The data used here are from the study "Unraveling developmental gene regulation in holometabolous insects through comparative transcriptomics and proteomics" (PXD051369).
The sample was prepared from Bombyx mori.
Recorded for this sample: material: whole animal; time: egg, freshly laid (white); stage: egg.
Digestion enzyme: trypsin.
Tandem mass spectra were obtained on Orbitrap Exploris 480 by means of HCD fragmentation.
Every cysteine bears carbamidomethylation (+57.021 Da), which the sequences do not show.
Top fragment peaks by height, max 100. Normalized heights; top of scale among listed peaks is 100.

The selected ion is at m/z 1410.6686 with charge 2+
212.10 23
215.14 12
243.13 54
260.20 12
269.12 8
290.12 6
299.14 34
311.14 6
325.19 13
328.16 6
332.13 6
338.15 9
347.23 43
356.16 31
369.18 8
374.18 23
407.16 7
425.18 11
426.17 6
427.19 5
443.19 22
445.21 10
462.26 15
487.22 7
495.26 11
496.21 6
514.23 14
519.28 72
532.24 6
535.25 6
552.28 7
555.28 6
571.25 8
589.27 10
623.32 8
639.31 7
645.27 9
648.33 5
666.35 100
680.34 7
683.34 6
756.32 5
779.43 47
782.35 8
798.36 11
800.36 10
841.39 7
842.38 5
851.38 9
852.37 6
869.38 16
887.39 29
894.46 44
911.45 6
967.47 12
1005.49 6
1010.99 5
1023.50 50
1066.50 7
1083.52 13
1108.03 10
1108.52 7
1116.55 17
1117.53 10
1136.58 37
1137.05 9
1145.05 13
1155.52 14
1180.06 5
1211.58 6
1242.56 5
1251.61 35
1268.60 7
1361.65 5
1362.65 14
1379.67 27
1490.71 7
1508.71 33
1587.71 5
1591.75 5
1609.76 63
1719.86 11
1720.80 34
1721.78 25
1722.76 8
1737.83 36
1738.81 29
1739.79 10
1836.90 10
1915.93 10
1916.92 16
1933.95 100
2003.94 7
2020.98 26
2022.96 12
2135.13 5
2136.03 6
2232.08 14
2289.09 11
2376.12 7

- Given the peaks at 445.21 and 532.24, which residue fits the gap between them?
  The spacing of 87.03 matches serine (S), whose residue mass is 87.03.

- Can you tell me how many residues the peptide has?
  Residues: 26.

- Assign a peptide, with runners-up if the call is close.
  IEMASGPNSPVQTEQDIEDIFGDSLK, confident

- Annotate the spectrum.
  1933.95 y17
666.35 y6
519.28 y5
1609.76 y14
243.13 b2
1023.50 y9
779.43 y7
894.46 y8
347.23 y3
1136.58 y10
1737.83 y15
1251.61 y11
1720.80 y15-NH3
299.14 int(PNS)
1508.71 y13
356.16 int(SGPN)
887.39 b9
1379.67 y12
2020.98 y18
374.18 b3
212.10 int(PN)
1116.55 y20 2+
869.38 b9-H2O
1916.92 y17-NH3
462.26 y4
2232.08 y20
1362.65 y12-NH3
1145.05 y21 2+
325.19 int(PVQ)
1083.52 b11
260.20 y2
215.14 a2
967.47 y17 2+
495.26 int(PNSPV)
2289.09 y21
800.36 b8
445.21 b4
1915.93 y17-H2O
589.27 b6
1836.90 y16
1108.03 y20-NH3 2+
269.12 int(GPN)
571.25 b6-H2O
782.35 b8-H2O
623.32 int(PNSPVQ)
1066.50 b11-NH3
2376.12 y22
2003.94 y18-NH3
1490.71 y13-H2O
555.28 int(PVQTE)
1005.49 y9-H2O
532.24 b5
332.13 int(EMA)
1211.58 b12
683.34 int(PVQTEQ)
290.12 int(MAS)
648.33 y6-H2O
1591.75 y14-H2O
1361.65 y12-H2O
1010.99 y18 2+
1180.06 y22-NH3 2+